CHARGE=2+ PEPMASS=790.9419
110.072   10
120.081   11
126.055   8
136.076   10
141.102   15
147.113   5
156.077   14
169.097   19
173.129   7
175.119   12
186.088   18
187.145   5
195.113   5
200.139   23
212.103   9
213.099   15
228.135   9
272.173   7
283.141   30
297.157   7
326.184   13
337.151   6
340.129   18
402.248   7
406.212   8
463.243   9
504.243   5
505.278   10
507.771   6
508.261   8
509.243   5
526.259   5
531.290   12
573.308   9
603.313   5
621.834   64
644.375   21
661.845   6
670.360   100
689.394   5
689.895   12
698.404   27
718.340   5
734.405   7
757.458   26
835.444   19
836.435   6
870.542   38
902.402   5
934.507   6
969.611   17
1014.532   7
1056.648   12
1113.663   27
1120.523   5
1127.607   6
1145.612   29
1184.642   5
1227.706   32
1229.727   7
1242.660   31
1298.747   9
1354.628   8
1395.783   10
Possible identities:
* ANPANGSVILLENLR, 0.99
PTMs: none
Mass error: +0.7 ppm
Matched intensity: 35%
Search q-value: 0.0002
Peak assignments: {"175.119": "y1", "186.088": "b2", "283.141": "b3", "337.151": "b4-NH3", "402.248": "y3", "526.259": "int PANGSV", "531.290": "y4", "644.375": "y5", "689.394": "y13-H2O^2+", "689.895": "y13-NH3^2+", "698.404": "y13^2+", "757.458": "y6", "870.542": "y7", "969.611": "y8", "1056.648": "y9", "1113.663": "y10", "1227.706": "y11", "1298.747": "y12"}

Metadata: Recorded for this sample: organism: Gallus gallus; fraction: high-pH fraction 7. The digesting enzyme was trypsin. Acquisition details: instrument Q Exactive, fragmentation HCD.